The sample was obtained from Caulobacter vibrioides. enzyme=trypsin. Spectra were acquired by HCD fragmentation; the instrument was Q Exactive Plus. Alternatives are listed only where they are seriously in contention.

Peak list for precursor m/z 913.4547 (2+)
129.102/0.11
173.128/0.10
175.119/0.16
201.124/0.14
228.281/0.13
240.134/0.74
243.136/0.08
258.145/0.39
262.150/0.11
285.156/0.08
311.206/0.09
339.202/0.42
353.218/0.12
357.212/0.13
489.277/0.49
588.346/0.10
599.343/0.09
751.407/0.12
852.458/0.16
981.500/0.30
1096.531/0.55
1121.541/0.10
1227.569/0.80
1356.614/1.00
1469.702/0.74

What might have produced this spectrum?
1. GVTVLEMDETYVGGISR [0.99]

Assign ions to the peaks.
129.102 a2
173.128 int. VT-CO
175.119 y1
201.124 int. VT
240.134 b3-H2O
243.136 int. LE
258.145 b3
262.150 y2
339.202 b4-H2O
357.212 b4
489.277 y5
588.346 y6
599.343 b6
751.407 y7
852.458 y8
981.500 y9
1096.531 y10
1227.569 y11
1356.614 y12
1469.702 y13

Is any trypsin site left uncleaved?
No, none.

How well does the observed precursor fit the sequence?
A theoretical m/z of 913.4537 puts the error at +1.1 ppm.

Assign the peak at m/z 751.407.
mz=751.407; ion=y7; description=the last 7 residues (YVGGISR), charge 1+

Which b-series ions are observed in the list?
b3, b4 and b6.